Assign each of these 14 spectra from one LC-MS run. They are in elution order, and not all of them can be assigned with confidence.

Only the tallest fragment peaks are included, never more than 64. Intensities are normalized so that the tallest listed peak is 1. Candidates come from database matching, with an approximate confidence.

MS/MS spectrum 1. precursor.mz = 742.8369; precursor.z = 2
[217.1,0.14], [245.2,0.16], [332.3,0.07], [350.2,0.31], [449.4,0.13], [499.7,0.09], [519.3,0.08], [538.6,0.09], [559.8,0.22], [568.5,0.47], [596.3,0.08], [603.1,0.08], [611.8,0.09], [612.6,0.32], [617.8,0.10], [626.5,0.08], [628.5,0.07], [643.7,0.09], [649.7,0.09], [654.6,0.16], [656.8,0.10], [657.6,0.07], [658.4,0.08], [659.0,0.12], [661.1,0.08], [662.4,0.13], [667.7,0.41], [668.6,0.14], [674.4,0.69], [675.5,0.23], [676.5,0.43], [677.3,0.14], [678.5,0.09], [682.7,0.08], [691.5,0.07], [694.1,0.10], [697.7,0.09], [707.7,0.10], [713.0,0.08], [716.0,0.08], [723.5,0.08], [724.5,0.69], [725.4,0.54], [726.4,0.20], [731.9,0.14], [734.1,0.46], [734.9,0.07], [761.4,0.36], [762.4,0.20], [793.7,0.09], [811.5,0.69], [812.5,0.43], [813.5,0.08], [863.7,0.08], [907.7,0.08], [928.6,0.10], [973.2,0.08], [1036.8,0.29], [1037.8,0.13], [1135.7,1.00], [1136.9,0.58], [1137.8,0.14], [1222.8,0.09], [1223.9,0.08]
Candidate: GETHLWSPQVSED 99%
Calculated mass: 1483.6579 Da; Protein match: PDZ and LIM domain protein 3 (PDLIM3, Q53GG5)
Matched peaks:
mz,ion
350.2,y3
674.4,y6
761.4,y7
724.5,b6
811.5,b7
1135.7,b10
568.5,b10++
676.5,b12++
245.2,y2-H2O
332.3,y3-H2O
734.1,precursor-H2O++
675.5,y6 iso1
762.4,y7 iso1
812.5,b7 iso1
1136.9,b10 iso1

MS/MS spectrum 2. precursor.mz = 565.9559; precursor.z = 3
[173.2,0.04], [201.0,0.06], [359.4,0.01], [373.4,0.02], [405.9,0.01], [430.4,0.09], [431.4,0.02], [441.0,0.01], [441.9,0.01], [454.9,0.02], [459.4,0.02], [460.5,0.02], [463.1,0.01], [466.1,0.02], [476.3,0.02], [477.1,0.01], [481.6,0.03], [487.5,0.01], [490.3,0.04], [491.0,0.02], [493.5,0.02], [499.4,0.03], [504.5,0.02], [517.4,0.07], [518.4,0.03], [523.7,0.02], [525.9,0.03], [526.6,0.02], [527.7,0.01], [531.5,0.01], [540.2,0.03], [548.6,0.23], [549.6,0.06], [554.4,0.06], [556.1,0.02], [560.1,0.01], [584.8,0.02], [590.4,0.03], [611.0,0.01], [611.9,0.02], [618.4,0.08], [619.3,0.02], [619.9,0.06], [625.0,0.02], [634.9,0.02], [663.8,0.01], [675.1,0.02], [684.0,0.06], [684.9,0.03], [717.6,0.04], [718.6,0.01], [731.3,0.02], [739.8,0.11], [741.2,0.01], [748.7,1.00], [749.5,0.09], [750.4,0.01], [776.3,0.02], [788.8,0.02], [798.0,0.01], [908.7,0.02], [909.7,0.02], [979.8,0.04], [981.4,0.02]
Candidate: TVEEAENIAVTSGVVR with a sodium ion in place of a proton (+21.982 Da) (unlocalised) 90%
Protein match: Gamma-synuclein (SNCG, O76070)
Matched peaks:
mz,ion
430.4,y4
517.4,y5
618.4,y6
717.6,y7
684.0,y13++
748.7,y14++
490.3,b9++
590.4,b11++
675.1,y13-H2O++
625.0,b12-H2O++
173.2,a2
739.8,y14-H2O++ or y14-NH3++
431.4,y4 iso1
518.4,y5 iso1
619.3,y6 iso1
718.6,y7 iso1

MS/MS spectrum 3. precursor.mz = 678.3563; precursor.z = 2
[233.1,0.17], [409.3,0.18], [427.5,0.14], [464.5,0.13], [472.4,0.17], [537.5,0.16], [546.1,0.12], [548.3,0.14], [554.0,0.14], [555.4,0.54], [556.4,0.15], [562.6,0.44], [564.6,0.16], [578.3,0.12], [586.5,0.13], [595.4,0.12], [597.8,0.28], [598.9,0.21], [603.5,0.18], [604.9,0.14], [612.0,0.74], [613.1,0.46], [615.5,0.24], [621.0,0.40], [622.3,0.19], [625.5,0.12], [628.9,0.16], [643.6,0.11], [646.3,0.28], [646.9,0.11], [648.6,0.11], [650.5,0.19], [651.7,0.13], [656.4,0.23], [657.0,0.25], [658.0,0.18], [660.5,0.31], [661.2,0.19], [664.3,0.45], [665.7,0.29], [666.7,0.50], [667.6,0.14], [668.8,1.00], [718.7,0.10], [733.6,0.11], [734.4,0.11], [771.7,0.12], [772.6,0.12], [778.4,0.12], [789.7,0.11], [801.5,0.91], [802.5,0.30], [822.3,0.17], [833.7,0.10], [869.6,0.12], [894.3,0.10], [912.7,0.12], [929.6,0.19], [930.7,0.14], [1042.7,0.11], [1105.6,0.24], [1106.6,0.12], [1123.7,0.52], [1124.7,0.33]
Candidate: ELALQPKDDIVD 80%
Matched peaks:
mz,ion
233.1,y2
801.5,y7
929.6,y8
1042.7,y9
427.5,b4
555.4,b5
1123.7,b10
562.6,b10++
612.0,b11++
409.3,b4-H2O
537.5,b5-H2O
1105.6,b10-H2O
556.4,b5 iso1
802.5,y7 iso1
930.7,y8 iso1
1106.6,b10-H2O iso1
1124.7,b10 iso1

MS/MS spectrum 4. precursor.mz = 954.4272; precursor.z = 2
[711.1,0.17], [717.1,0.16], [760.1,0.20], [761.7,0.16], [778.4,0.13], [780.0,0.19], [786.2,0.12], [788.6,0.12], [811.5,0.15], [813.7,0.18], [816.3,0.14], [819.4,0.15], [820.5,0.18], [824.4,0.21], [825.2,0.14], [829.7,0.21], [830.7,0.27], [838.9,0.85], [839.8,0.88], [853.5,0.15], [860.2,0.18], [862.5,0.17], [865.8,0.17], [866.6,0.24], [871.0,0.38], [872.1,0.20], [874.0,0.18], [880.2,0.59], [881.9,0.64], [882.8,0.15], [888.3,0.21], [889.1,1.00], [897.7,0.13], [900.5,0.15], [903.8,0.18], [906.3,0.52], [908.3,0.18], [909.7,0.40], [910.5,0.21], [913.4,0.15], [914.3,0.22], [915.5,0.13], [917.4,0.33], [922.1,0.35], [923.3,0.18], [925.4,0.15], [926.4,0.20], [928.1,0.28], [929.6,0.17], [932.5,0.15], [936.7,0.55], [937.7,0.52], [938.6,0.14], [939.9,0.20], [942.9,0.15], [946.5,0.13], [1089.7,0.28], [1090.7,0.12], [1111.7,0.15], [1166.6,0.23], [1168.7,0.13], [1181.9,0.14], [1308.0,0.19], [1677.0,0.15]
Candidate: AMLSGPGQFAENETNEVN 30%
Matched peaks:
mz,ion
819.4,y7
1166.6,y10
1089.7,b11
1090.7,b11 iso1

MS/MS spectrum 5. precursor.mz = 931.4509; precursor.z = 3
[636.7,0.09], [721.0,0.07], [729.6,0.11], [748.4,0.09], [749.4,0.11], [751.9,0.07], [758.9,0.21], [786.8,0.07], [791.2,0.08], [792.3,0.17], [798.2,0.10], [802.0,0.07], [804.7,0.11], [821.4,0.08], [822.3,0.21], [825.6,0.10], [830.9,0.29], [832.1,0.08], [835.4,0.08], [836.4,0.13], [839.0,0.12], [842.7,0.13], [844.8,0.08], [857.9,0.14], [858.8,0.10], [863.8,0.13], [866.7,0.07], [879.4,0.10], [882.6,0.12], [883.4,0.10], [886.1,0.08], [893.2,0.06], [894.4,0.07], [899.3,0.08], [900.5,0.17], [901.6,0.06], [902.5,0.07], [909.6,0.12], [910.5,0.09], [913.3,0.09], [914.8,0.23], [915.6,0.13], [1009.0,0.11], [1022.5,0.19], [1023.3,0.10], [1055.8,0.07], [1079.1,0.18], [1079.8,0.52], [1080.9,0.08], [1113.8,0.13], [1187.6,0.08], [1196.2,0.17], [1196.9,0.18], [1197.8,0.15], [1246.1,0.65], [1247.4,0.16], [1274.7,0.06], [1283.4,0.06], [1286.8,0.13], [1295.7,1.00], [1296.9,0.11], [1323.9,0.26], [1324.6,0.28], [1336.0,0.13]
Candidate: IQHSITAQDHQPTPDSC[+71.0371]IISM[+15.9949]VVGQ 55%
Matched peaks:
mz,ion
749.4,y7
729.6,b13++
835.4,b15++
1022.5,b18++
1079.1,b19++
1196.2,b21++
1323.9,b24++
879.4,b8 or b16++

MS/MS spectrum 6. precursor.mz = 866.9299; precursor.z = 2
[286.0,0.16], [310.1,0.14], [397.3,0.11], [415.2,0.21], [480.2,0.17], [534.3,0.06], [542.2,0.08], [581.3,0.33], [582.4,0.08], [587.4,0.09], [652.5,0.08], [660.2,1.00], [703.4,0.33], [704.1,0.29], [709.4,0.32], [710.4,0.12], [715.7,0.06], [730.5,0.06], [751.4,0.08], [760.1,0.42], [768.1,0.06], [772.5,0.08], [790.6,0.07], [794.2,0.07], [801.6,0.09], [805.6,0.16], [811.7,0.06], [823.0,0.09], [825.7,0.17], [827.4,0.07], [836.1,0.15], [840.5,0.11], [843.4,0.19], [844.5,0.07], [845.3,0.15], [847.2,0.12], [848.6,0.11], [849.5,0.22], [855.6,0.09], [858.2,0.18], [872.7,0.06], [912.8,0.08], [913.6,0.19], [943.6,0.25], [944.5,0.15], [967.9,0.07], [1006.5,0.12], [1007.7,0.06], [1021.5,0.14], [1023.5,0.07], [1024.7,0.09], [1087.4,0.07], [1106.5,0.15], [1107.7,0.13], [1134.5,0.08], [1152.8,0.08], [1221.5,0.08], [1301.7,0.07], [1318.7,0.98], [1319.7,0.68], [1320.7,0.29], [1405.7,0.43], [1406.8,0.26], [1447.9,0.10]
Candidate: LTISPDYAYGATGHPGI 99%
Calculated mass: 1731.8468 Da
Matched peaks:
mz,ion
286.0,y3
480.2,y5
581.3,y6
652.5,y7
709.4,y8
872.7,y9
943.6,y10
1106.5,y11
1221.5,y12
1318.7,y13
660.2,y13++
1405.7,y14
703.4,y14++
760.1,y15++
415.2,b4
790.6,b7
1024.7,b9
1152.8,b11
1447.9,b14
310.1,b3-H2O
397.3,b4-H2O
772.5,b7-H2O
843.4,b8-H2O
1006.5,b9-H2O
1134.5,b11-H2O
801.6,b16++ or y16-H2O++
858.2,precursor-H2O++
582.4,y6 iso1
710.4,y8 iso1
844.5,b8-H2O iso1
944.5,y10 iso1
1007.7,b9-H2O iso1
1107.7,y11 iso1
1319.7,y13 iso1
1406.8,y14 iso1

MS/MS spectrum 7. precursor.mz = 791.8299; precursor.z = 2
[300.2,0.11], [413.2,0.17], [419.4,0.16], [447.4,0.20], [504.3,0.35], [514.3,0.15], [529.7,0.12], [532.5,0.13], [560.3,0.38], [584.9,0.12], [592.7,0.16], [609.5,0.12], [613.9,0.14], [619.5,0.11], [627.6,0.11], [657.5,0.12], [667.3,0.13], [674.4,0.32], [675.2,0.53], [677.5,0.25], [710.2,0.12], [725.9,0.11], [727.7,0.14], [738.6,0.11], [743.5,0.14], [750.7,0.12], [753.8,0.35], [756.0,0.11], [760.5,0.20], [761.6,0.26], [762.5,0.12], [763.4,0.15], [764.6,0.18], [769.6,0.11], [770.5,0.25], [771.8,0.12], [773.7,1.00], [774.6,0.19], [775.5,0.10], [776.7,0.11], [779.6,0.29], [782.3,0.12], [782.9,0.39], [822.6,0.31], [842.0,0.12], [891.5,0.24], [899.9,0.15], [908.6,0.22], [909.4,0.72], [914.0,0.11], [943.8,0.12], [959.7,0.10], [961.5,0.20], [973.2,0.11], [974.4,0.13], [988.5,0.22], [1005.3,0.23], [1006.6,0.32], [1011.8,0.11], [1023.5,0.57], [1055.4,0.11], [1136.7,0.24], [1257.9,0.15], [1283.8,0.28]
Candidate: IADFLNSFDM[+15.9949]SC[+47.9847]R 85%
Calculated mass: 1581.6439 Da; Protein match: Protein BRICK1 (BRK1, Q8WUW1)
Matched peaks:
mz,ion
413.2,y3
675.2,y5
822.6,y6
909.4,y7
1023.5,y8
1136.7,y9
300.2,b3
447.4,b4
674.4,b6
761.6,b7
908.6,b8
743.5,b7-H2O
419.4,a4
532.5,a5
560.3,y4 or b5
891.5,b8-NH3 or y7-H2O
782.9,precursor-H2O++
762.5,b7 iso1

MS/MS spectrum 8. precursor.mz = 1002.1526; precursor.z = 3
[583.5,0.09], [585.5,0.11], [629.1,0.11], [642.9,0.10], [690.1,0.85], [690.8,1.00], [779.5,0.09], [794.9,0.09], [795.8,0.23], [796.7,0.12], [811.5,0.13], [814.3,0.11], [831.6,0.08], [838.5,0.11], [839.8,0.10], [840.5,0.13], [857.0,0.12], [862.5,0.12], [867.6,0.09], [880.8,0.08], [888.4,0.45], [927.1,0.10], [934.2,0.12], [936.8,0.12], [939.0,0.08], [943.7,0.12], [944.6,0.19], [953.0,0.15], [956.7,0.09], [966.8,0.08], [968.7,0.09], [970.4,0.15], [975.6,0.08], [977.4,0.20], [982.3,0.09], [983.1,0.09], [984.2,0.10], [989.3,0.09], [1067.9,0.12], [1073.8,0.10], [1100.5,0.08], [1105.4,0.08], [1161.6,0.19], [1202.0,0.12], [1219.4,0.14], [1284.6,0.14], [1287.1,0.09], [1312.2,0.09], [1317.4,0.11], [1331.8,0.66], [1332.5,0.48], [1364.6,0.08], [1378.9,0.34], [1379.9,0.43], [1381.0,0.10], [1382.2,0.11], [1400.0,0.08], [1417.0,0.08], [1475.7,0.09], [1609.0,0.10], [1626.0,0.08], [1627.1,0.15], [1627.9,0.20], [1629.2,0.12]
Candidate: unidentified

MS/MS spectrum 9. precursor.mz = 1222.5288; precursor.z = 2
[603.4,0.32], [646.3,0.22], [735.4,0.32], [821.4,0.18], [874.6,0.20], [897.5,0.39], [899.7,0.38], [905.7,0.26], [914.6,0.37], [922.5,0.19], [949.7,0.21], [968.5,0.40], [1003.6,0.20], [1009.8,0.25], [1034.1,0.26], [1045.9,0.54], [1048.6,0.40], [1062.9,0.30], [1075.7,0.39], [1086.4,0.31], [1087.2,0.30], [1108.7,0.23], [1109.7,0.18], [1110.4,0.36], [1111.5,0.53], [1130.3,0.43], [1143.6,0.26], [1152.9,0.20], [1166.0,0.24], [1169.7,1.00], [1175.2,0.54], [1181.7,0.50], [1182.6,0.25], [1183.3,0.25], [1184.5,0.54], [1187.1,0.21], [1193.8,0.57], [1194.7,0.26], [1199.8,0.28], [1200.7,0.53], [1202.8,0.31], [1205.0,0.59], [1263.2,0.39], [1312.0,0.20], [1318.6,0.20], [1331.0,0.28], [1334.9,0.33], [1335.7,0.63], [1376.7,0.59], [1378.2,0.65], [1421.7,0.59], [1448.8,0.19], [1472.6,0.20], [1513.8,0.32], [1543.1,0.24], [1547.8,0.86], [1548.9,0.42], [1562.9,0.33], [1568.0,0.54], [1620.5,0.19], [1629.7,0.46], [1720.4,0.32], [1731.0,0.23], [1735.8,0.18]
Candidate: VYINYYDM[+15.9949]NAANVGWN[+0.9840]NSTFA 15%; else VYINYYDM[+15.9949]NAANVGWNN[+0.9840]STFA 15%
Matched peaks (best match):
mz,ion
897.5,y8
1110.4,y10
1181.7,y11
1513.8,y14
1448.8,b12
1547.8,b13
914.6,b7-NH3
1182.6,y11 iso1
1548.9,b13 iso1

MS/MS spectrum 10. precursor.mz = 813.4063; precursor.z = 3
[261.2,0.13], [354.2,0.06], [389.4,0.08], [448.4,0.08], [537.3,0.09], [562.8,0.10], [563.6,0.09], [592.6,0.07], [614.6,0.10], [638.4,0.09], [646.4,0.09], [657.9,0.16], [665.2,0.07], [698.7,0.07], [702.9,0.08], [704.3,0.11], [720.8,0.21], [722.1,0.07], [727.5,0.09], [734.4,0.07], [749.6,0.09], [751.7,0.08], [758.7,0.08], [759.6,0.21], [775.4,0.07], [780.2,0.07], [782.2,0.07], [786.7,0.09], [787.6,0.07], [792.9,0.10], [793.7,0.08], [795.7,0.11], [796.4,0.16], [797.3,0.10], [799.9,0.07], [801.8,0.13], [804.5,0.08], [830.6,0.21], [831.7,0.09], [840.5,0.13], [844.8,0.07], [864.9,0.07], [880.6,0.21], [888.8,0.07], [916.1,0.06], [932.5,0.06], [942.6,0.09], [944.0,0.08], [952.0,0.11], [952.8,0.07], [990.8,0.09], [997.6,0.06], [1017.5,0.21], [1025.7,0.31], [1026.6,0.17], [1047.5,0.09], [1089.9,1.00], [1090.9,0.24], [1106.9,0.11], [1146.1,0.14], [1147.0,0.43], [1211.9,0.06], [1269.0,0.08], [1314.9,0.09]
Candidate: YFHVVIAGPQDSPFEGGTFKLE 99%
Calculated mass: 2437.1954 Da; Protein match: Ubiquitin-conjugating enzyme E2 N (UBE2N, P61088)
Matched peaks:
mz,ion
261.2,y2
389.4,y3
751.7,y7
880.6,y8
1211.9,y11
840.5,y16++
448.4,b3
646.4,b5
759.6,b6
830.6,b7
614.6,b11++
1314.9,b12
657.9,b12++
780.2,b14++
844.8,b15++
952.0,b18++
1025.7,b19++
1089.9,b20++
1146.1,b21++
734.4,y7-NH3
831.7,b7 iso1

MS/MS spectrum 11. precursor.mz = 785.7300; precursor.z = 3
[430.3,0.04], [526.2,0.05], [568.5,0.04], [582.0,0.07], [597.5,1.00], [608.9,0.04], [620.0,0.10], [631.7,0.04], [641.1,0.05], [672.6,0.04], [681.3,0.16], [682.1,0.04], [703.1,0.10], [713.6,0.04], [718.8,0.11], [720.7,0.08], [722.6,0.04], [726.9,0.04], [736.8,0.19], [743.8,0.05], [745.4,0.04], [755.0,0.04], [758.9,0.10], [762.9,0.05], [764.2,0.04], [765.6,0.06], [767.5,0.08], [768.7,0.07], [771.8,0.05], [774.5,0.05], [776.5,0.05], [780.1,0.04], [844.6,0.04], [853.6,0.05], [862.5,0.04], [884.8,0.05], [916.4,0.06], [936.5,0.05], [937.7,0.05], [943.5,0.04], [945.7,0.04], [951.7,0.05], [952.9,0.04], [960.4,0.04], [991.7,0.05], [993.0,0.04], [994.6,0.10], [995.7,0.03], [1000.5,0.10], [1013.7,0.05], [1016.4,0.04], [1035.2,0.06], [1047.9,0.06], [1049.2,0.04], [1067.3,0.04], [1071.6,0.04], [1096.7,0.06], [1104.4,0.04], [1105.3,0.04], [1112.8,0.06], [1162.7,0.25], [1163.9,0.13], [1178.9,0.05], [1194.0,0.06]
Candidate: DSPFIAHILPAPPDC[+47.9847]FPDKVK 30%
Matched peaks:
mz,ion
1096.7,y9
597.5,y10++
681.3,y12++
718.8,y19+++
994.6,b9
1162.7,b11
736.8,b14++
568.5,y5-H2O
995.7,b9 iso1

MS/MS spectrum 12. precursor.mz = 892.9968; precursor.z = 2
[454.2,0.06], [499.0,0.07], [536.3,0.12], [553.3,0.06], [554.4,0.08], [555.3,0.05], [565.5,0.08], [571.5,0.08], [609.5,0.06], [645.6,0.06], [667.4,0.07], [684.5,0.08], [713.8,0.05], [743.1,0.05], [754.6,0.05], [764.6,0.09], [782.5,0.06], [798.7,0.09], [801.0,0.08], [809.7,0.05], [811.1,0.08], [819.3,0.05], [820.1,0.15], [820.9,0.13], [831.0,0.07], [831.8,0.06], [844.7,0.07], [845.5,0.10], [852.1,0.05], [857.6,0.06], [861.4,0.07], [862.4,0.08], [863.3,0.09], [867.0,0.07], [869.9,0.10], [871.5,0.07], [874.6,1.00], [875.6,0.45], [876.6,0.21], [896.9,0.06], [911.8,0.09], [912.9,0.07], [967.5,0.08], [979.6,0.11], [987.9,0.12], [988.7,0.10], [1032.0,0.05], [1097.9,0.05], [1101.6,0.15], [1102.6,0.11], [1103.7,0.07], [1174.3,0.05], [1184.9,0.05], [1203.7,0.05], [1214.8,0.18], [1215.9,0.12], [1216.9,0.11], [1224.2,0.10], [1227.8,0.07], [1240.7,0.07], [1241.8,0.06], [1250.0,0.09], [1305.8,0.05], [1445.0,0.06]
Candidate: INITELNLPQLEM[+15.9949]LK 80%
Matched peaks:
mz,ion
536.3,y4
874.6,y7
987.9,y8
1101.6,y9
1214.8,y10
1445.0,y12
571.5,b5
684.5,b6
798.7,b7
911.8,b8
1250.0,b11
857.6,y7-NH3
553.3,b5-H2O
554.4,b5-NH3
667.4,b6-NH3
875.6,y7 iso1
1102.6,y9 iso1
1215.9,y10 iso1

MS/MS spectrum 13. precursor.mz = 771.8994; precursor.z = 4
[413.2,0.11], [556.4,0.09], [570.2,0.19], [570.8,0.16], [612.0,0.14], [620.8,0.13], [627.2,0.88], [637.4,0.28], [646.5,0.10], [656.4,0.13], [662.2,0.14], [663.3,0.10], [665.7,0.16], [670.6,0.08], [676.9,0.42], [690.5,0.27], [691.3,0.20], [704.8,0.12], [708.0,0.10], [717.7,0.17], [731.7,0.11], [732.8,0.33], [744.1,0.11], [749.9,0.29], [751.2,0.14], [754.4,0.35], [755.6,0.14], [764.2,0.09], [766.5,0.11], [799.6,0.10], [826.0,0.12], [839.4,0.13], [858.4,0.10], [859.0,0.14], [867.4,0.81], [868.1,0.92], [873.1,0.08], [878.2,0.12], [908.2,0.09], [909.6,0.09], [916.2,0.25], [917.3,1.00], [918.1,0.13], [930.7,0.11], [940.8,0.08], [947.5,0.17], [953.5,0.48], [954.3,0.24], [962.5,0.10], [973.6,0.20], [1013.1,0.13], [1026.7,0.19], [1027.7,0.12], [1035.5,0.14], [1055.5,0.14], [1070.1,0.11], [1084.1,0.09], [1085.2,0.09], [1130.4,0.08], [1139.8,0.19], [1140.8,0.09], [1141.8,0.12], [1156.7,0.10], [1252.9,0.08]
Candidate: NIILEEGKEILVGDVGQTVDDPYATFVK with a sodium ion in place of a proton (+21.982 Da); the site is not settled 40%
Matched peaks:
mz,ion
962.5,y8
867.4,y16++
917.3,y17++
973.6,y18++
953.5,y26+++
1026.7,b9
1139.8,b10
627.2,b11++
676.9,b12++
1027.7,b9 iso1
1140.8,b10 iso1

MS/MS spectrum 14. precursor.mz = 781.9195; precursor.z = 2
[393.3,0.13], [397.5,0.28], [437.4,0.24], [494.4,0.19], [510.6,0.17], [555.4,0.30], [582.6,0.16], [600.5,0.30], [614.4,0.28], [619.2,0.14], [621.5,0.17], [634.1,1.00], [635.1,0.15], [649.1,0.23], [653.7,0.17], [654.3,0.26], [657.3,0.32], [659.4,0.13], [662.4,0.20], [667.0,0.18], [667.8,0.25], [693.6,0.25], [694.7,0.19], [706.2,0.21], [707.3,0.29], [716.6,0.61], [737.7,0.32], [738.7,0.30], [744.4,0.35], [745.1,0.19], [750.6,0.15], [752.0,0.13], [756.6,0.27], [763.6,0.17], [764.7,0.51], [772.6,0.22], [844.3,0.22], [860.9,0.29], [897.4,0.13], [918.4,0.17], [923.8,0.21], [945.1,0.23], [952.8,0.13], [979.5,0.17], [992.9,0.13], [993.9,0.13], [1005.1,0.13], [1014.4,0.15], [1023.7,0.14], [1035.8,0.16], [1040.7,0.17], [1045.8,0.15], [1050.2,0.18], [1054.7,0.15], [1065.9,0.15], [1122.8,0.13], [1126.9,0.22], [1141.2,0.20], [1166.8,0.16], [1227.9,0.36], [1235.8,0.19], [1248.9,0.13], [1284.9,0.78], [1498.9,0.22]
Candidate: LIAVIGDEDTVTGFL 30%
Matched peaks:
mz,ion
437.4,y4
1166.8,y11
397.5,b4
510.6,b5
1126.9,b11
1227.9,b12
1284.9,b13

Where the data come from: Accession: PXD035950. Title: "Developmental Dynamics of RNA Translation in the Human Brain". Organism(s): Homo sapiens. Sample details: material: neurons. The proteins had been digested by trypsin. Tandem mass spectra were obtained on LTQ Orbitrap Velos by means of CID fragmentation. The fragment scans are low resolution (about ±0.5 m/z).